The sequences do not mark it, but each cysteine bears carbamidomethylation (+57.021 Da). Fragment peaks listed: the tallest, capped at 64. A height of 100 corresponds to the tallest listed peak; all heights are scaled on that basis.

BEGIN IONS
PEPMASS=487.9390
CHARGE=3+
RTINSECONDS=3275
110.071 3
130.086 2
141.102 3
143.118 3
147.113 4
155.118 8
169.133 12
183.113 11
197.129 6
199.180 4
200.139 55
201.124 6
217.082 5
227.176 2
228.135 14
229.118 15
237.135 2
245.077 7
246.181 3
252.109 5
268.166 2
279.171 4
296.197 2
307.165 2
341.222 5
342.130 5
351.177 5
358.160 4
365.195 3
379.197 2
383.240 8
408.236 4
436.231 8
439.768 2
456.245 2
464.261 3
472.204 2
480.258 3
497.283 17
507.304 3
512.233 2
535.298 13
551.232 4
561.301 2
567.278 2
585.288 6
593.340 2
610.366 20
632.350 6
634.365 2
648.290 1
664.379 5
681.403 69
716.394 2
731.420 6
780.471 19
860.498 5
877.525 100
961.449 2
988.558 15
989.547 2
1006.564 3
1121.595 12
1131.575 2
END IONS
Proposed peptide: NLIDEPVAINHVK 99%
Precursor error: -2.4 ppm; Share of listed intensity explained: 85%
Peak identities: 110.071 is imm. H, 130.086 is y1-NH3, 147.113 is y1, 169.133 is internal PV-CO, 197.129 is internal PV, 199.180 is internal LI-CO, 200.139 is a2, 201.124 is internal ID-CO, 217.082 is internal DE-CO, 227.176 is internal LI, 228.135 is b2, 229.118 is internal ID, 237.135 is internal HV, 245.077 is internal DE, 246.181 is y2, 252.109 is internal NH, 268.166 is internal PVA, 341.222 is b3, 342.130 is internal DEP, 351.177 is internal NHV, 358.160 is internal IDE, 365.195 is internal INH, 383.240 is y3, 436.231 is internal AINH, 456.245 is b4, 464.261 is internal INHV, 480.258 is y4-NH3, 497.283 is y4, 561.301 is y10++, 567.278 is b5-H2O, 585.288 is b5, 593.340 is y5-NH3, 610.366 is y5, 632.350 is internal PVAINH, 664.379 is y6-NH3, 681.403 is y6, 780.471 is y7, 860.498 is y8-NH3, 877.525 is y8, 988.558 is y9-H2O, 989.547 is y9-NH3, 1006.564 is y9, 1121.595 is y10

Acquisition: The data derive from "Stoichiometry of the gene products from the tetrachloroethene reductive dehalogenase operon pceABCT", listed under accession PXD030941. The proteins had been digested by trypsin. Acquisition instrument: Orbitrap Exploris 480.